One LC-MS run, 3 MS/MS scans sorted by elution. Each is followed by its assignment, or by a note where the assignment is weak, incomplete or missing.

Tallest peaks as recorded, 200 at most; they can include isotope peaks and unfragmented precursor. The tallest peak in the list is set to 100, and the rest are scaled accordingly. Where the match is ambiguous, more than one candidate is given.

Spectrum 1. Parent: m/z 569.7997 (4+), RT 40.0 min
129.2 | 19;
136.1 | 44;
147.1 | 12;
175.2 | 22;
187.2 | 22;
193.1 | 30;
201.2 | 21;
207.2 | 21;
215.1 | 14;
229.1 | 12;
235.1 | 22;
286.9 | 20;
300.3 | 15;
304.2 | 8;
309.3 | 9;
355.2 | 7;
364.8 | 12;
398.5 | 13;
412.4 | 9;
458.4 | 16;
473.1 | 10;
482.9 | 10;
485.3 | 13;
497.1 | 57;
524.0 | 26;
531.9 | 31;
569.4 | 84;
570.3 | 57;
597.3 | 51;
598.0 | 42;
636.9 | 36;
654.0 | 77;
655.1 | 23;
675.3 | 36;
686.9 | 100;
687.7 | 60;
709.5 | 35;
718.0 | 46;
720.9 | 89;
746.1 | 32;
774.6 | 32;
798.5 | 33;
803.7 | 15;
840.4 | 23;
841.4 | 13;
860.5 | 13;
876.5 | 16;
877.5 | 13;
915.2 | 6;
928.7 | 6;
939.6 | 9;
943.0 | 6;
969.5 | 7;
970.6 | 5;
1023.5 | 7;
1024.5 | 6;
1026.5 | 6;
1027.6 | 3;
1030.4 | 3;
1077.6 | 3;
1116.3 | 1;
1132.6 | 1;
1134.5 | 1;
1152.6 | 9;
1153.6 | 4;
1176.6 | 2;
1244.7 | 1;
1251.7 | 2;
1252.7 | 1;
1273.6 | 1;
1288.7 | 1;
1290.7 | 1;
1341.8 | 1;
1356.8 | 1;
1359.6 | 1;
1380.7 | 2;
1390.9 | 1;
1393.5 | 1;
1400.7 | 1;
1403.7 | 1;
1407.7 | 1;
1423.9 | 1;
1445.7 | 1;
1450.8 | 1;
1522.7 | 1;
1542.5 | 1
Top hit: SERNLQLQLFMAQQEQRR at M+1
Confidence: secure
Order taken from the database: S1-E2, N4-Q6, A12-R17
Annotation: y1 = 175.2 | y7 = 915.2 | y7(2+) = 458.4 | y8(2+) = 524.0 | y9(3+) = 398.5 | y10(2+) = 654.0 | y11(2+) = 718.0 | y12(2+) = 774.6 | y16(2+) = 1030.4 | b3(2+) = 187.2 | b6(2+) = 364.8 | b8 = 969.5 | b8(2+) = 485.3 | y9-NH3 = 1176.6 | y15-H2O(2+) = 943.0 | b3-H2O = 355.2 | y9(2+) or y14(3+) = 597.3 | b8 13C = 970.6

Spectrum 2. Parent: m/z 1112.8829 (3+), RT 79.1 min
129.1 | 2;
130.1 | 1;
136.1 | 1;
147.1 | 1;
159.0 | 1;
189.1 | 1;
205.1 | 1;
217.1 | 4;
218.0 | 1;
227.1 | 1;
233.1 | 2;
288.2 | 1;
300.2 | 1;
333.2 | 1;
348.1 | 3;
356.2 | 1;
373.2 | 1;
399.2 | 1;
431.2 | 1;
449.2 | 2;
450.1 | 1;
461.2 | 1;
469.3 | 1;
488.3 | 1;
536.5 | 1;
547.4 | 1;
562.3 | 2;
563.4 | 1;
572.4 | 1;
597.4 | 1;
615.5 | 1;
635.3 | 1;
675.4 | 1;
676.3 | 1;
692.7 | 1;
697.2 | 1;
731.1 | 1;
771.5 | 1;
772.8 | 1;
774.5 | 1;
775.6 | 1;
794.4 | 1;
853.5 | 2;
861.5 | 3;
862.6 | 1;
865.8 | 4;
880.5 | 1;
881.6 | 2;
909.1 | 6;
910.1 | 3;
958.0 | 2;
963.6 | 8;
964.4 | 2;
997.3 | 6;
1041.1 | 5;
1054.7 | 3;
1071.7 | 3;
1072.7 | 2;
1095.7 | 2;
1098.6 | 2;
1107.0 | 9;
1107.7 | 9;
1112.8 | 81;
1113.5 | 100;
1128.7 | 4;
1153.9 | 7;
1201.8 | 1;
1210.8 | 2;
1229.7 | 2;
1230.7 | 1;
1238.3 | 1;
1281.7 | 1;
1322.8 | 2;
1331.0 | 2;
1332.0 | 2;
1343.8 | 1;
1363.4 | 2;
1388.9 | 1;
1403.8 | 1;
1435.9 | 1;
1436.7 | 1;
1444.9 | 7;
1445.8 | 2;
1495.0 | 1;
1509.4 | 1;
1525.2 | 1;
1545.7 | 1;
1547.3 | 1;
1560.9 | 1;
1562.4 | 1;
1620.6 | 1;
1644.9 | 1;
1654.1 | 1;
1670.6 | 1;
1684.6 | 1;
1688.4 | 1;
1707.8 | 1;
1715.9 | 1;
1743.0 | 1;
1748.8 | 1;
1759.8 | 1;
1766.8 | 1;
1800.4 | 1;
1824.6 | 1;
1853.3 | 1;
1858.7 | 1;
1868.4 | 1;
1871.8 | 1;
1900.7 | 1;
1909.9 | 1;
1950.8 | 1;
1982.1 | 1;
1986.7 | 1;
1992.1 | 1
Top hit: SEMTPEELQKREEEEFNTGPLSVLTQSVK at M+1
Confidence: favoured
Annotation: y1 = 147.1 | y3 = 333.2 | y4 = 461.2 | y5 = 562.3 | y6 = 675.4 | y7 = 774.5 | y8 = 861.5 | y9(2+) = 488.3 | y10 = 1071.7 | y10(2+) = 536.5 | y11 = 1128.7 | y12 = 1229.7 | y12(2+) = 615.5 | y13 = 1343.8 | y25(3+) = 963.6 | y26(2+) = 1495.0 | b2 = 217.1 | b3 = 348.1 | b4 = 449.2 | b13(2+) = 794.4 | b21(2+) = 1238.3 | b22(2+) = 1281.7 | y1-H2O = 129.1 | b4-H2O = 431.2 | b18-H2O(2+) = 1095.7 | a2 = 189.1 | b4 13C = 450.1 | y5 13C = 563.4 | y6 13C = 676.3 | y7 13C = 775.6 | y8 13C = 862.6 | y10 13C = 1072.7 | y12 13C = 1230.7

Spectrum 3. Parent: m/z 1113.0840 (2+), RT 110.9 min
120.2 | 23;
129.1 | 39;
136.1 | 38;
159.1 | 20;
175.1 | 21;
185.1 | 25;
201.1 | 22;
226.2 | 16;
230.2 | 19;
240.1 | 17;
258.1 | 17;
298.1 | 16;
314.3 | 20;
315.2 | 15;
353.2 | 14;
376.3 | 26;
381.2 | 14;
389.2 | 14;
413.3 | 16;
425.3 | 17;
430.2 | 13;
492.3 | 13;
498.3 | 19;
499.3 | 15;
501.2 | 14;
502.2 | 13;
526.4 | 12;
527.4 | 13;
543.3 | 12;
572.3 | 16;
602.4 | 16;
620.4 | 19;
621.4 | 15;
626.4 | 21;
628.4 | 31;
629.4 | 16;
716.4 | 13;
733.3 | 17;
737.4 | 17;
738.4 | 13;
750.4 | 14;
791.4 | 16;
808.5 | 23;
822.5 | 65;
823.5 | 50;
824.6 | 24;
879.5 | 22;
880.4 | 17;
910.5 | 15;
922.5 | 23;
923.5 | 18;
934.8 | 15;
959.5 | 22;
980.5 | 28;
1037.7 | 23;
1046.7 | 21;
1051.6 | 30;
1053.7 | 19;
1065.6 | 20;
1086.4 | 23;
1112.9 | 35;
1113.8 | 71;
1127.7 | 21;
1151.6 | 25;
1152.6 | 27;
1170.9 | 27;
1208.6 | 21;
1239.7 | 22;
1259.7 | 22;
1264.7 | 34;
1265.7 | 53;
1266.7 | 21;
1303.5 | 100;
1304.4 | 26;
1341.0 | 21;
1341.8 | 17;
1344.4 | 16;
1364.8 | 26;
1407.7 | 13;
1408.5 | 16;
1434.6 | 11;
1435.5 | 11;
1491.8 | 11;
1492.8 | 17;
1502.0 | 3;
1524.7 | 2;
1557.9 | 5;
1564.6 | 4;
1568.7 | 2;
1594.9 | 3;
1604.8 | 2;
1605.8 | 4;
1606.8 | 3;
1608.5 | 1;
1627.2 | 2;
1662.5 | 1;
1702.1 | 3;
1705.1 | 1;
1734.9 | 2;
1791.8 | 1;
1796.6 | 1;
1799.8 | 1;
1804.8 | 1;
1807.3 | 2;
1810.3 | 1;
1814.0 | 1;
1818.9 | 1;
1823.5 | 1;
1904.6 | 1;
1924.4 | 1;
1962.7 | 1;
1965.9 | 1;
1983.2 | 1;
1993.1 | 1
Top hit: ISYQQLGAVLDDVPVQ(+0.98)GFFK
Confidence: uncertain
Annotation: y4 = 498.3 | y7 = 823.5 | y8 = 922.5 | y9 = 1037.7 | y10 = 1152.6 | y11 = 1265.7 | y12 = 1364.8 | y14 = 1492.8 | y15 = 1605.8 | b2 = 201.1 | b4 = 492.3 | b5 = 620.4 | b6 = 733.3 | y1-H2O = 129.1 | b5-H2O = 602.4 | b6-NH3 = 716.4 | imm F = 120.2 | imm Y = 136.1 | y7 13C = 824.6 | y11 13C = 1266.7 | y15 13C = 1606.8

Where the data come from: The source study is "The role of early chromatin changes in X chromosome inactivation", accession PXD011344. Organism of origin: Mus musculus. Conditions of this sample: strain: TX1072 female embryonic stem cell line or derived clone; material: embryonic stem cell nuclear extract; extract: anti-FLAG immunoprecipitation, on-bead digest. Proteolytic enzyme: trypsin. Recorded with HCD fragmentation (instrument: Orbitrap Fusion). Expect fragment mass errors of up to 0.5 m/z.